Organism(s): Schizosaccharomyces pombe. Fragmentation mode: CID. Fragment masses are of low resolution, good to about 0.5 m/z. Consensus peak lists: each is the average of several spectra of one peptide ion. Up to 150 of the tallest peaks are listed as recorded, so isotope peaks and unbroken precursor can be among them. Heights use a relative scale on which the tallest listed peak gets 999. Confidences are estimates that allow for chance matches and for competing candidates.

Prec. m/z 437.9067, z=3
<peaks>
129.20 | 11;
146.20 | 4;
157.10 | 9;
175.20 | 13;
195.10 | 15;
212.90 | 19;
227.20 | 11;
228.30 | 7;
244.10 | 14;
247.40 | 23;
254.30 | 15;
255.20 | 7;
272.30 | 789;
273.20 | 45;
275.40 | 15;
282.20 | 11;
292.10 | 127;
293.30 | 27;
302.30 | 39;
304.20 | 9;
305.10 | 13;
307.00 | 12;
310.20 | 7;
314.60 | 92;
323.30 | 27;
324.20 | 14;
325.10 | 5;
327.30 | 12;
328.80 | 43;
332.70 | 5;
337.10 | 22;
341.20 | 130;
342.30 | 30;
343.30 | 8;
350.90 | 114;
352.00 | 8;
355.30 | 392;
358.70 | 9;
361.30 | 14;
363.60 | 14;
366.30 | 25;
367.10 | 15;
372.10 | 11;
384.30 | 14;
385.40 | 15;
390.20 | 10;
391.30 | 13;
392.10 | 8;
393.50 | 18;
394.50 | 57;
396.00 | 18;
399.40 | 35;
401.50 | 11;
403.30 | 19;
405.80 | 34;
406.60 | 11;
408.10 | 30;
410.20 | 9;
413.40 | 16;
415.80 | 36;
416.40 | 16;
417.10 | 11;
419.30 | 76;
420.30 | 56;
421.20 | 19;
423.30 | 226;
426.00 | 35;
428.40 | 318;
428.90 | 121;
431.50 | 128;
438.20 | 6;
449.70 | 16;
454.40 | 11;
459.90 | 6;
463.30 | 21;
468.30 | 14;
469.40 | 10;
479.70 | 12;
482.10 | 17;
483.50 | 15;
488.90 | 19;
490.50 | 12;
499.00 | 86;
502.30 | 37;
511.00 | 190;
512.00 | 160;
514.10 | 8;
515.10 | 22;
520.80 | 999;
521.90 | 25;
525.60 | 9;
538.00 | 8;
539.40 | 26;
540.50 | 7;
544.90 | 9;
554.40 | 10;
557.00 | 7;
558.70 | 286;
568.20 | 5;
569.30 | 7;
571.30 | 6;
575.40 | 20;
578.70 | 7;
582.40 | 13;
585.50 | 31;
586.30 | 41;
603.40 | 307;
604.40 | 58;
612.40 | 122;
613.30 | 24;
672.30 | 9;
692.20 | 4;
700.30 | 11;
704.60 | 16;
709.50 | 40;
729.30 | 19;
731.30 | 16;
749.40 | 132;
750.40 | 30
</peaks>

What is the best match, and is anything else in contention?
YKPLTPPQDPR [very strong, 99%]

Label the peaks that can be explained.
272.30,y(2)
612.40,y(5)
709.50,y(6)
355.30,y(6)^2
405.80,y(7)^2
511.00,y(9)^2
292.10,b(2)
603.40,b(5)
302.30,b(5)^2
350.90,b(6)^2
399.40,b(7)^2
463.30,b(8)^2
520.80,b(9)^2
604.40,b(5) 13C
613.30,y(5) 13C